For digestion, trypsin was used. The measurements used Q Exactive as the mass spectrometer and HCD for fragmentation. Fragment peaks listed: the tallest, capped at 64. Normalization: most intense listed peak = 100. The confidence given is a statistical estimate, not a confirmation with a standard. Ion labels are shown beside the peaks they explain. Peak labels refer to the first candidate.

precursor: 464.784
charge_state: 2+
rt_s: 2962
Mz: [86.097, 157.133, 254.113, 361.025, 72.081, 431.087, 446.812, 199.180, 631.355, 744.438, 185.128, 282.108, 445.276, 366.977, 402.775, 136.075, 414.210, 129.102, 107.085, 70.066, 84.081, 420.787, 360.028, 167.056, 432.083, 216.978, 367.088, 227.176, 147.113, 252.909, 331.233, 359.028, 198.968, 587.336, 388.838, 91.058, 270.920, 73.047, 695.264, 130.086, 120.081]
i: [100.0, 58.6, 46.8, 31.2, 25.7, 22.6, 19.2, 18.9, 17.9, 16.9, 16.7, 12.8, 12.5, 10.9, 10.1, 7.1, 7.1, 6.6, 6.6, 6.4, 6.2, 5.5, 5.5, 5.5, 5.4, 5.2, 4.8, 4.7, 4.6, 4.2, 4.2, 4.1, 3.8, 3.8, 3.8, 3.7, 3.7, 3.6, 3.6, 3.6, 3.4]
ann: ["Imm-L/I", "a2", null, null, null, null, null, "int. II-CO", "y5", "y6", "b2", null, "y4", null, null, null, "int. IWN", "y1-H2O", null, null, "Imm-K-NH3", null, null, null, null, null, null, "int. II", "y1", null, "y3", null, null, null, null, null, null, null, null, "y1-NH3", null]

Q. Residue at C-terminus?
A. The residue is lysine (K).

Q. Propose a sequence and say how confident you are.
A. AIIWNLAK
Confidence in the match: very high